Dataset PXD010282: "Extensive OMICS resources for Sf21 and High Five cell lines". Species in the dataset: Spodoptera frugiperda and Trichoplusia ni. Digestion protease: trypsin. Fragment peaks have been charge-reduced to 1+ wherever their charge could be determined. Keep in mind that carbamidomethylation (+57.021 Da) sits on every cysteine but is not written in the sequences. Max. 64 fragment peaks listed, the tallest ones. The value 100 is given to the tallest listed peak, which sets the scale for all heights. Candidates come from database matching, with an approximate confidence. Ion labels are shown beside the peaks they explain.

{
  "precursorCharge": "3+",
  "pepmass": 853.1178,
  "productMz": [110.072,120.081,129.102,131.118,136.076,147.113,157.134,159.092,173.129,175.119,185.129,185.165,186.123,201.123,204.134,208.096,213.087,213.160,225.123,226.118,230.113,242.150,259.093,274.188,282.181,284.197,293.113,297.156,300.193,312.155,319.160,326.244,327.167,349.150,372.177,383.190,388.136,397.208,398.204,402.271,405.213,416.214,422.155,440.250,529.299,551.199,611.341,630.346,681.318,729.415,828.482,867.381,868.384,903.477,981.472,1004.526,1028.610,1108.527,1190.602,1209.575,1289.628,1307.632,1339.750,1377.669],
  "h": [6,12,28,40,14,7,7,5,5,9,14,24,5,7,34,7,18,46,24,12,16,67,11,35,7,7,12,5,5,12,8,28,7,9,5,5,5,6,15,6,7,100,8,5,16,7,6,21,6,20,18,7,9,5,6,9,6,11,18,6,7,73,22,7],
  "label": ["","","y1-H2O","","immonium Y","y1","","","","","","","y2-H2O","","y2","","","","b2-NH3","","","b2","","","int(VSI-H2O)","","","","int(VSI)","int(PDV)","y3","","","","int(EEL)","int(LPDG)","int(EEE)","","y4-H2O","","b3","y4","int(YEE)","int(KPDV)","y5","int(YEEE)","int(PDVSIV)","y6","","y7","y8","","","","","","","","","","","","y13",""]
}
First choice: IQYEEELANKPDVSIVVTLPDGK [very high, 99%]
PTMs: none; Mass error: -0.3 ppm; Observed mass: 2556.332 Da; Order not fixed by the main ion series: I1-Q2, E4-K10, P11-I15